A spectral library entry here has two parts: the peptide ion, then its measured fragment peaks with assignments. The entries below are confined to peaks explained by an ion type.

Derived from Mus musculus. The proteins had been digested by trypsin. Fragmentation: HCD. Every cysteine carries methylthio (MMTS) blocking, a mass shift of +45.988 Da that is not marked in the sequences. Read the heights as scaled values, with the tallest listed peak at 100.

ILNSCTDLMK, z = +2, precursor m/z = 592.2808
- 84.08, 8.9 Imm-K-NH3
- 86.10, 100.0 Imm-L/I
- 104.05, 5.4 Imm-M
- 129.10, 16.9 y1-H2O
- 130.09, 5.7 y1-NH3
- 147.11, 13.1 y1
- 199.18, 42.7 a2
- 201.12, 15.2 int DL-CO
- 227.18, 16.4 b2
- 229.12, 5.4 int DL
- 391.24, 2.8 y3
- 756.30, 5.7 y6
- 843.34, 9.5 y7
- 940.35, 5.5 y8-NH3
- 957.38, 29.4 y8
- 1070.46, 6.4 y9
Confidence: confident, 99%